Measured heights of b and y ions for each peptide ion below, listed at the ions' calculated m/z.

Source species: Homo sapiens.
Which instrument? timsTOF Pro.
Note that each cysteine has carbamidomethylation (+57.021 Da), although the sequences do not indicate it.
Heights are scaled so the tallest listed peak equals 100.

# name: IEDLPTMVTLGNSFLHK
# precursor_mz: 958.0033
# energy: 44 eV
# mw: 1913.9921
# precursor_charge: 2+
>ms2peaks
284.172 Th / 31.6 (y2),
358.161 Th / 100.0 (b3),
397.256 Th / 29.0 (y3),
471.245 Th / 27.7 (b4),
544.324 Th / 15.5 (y4),
631.356 Th / 58.1 (y5),
800.386 Th / 52.2 (b7),
802.421 Th / 47.8 (y7),
899.454 Th / 17.4 (b8),
915.505 Th / 32.9 (y8),
1000.502 Th / 29.7 (b9),
1016.552 Th / 27.7 (y9),
1113.586 Th / 34.8 (b10),
1115.621 Th / 12.9 (y10),
1170.608 Th / 21.3 (b11),
1246.661 Th / 18.1 (y11),
1284.650 Th / 33.5 (b12),
1347.709 Th / 34.2 (y12),
1444.762 Th / 28.4 (y13),
1672.873 Th / 7.7 (y15)
//

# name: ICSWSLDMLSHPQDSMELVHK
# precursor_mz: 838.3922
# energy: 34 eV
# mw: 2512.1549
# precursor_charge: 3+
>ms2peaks
274.122 Th / 57.8 (b2),
284.172 Th / 32.8 (y2),
361.154 Th / 36.2 (b3),
547.233 Th / 37.1 (b4),
592.292 Th / 47.4 (y10²⁺),
660.822 Th / 16.4 (y11²⁺),
665.800 Th / 50.9 (b11²⁺),
704.338 Th / 69.0 (y12²⁺),
747.349 Th / 31.9 (b6),
756.407 Th / 20.7 (y6),
760.880 Th / 47.4 (y13²⁺),
843.439 Th / 11.2 (y7),
883.914 Th / 80.2 (y15²⁺),
940.456 Th / 51.7 (y16²⁺),
983.972 Th / 62.1 (y17²⁺),
1077.011 Th / 27.6 (y18²⁺),
1120.527 Th / 100.0 (y19²⁺),
1183.578 Th / 44.0 (y10),
1200.543 Th / 33.6 (y20²⁺)
//

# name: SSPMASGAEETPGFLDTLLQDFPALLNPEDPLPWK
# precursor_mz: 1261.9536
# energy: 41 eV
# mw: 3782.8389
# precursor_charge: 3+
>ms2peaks
333.192 Th / 42.1 (y2),
403.165 Th / 13.2 (b4),
430.245 Th / 98.7 (y3),
474.202 Th / 26.3 (b5),
543.329 Th / 30.3 (y4),
561.234 Th / 69.7 (b6),
640.382 Th / 86.9 (y5),
661.361 Th / 100.0 (y11²⁺),
689.292 Th / 23.7 (b8),
745.406 Th / 89.5 (y13²⁺),
755.409 Th / 29.0 (y6),
818.335 Th / 23.7 (b9),
818.940 Th / 46.0 (y14²⁺),
876.454 Th / 25.0 (y15²⁺),
940.483 Th / 34.2 (y16²⁺),
947.378 Th / 13.2 (b10),
981.504 Th / 72.4 (y8),
997.025 Th / 65.8 (y17²⁺),
1048.425 Th / 73.7 (b11),
1095.547 Th / 63.1 (y9),
1161.604 Th / 31.6 (y20²⁺),
1202.499 Th / 32.9 (b13),
1208.631 Th / 25.0 (y10),
1218.146 Th / 79.0 (y21²⁺),
1320.191 Th / 71.0 (y23²⁺),
1321.715 Th / 13.2 (y11),
1349.568 Th / 23.7 (b14),
1368.718 Th / 11.8 (y24²⁺),
1392.752 Th / 11.8 (y12),
1419.242 Th / 26.3 (y25²⁺),
1462.652 Th / 27.6 (b15),
1483.763 Th / 32.9 (y26²⁺),
1489.805 Th / 80.3 (y13),
1548.284 Th / 79.0 (y27²⁺),
1577.679 Th / 25.0 (b16),
1691.348 Th / 30.3 (y31²⁺)
//

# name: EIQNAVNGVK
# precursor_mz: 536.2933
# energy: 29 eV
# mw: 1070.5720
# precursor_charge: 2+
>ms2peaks
303.203 Th / 39.8 (y3),
371.193 Th / 28.0 (b3),
417.246 Th / 74.2 (y4),
485.235 Th / 74.2 (b4),
516.314 Th / 32.3 (y5),
556.273 Th / 61.3 (b5),
587.351 Th / 22.6 (y6),
701.394 Th / 100.0 (y7),
829.453 Th / 9.7 (y8),
942.537 Th / 22.6 (y9)
//